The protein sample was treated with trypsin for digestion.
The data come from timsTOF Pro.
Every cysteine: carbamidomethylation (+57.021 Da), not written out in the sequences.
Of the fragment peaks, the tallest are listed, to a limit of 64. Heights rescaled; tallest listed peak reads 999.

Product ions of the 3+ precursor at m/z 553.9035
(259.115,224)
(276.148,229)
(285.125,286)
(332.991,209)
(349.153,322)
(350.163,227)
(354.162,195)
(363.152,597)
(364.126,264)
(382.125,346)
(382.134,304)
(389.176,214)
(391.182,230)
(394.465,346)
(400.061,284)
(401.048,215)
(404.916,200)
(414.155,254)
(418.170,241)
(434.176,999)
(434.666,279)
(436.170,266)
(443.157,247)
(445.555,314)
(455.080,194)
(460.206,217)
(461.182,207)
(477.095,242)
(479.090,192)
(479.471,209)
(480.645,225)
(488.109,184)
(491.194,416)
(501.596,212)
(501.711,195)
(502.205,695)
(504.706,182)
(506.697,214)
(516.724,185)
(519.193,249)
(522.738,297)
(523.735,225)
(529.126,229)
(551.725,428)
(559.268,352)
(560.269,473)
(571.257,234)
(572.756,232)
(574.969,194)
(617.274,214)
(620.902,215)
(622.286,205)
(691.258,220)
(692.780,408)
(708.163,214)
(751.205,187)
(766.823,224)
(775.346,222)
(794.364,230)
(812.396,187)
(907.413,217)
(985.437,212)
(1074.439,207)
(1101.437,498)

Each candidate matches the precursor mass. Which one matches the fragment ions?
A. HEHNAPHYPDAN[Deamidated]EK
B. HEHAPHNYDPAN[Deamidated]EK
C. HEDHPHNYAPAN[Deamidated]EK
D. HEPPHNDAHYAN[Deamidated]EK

C, HEDHPHNYAPAN[Deamidated]EK. Matches among the b and y ions: 2 for A, 4 for B, 10 for C and 2 for D.

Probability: 95%
Fragment matches:
364.13	b3-18
382.13	b3
391.18	y3
434.18	b7^2+
491.19	a4
506.70	b8-18^2+
519.19	b4
522.74	y9^2+
559.27	y5
571.26	y10^2+
692.78	b12^2+
907.41	y8
1101.44	b9